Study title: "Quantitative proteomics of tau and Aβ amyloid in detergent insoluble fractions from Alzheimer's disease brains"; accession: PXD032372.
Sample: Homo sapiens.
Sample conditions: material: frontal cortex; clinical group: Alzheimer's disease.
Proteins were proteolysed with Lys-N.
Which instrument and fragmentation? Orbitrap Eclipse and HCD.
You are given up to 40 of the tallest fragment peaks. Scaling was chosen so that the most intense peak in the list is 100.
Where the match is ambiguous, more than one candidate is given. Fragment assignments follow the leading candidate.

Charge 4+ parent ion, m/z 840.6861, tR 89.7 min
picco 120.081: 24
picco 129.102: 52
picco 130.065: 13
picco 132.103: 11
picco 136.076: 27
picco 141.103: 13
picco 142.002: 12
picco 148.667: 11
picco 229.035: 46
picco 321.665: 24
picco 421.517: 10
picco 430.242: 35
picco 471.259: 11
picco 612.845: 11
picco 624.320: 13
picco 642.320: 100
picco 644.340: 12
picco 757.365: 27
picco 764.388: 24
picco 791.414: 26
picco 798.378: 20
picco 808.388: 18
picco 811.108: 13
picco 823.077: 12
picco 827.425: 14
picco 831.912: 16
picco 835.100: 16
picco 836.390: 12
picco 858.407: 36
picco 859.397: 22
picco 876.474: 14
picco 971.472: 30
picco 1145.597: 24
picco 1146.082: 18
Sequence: no reliable match
Measured neutral mass: 3358.715 Da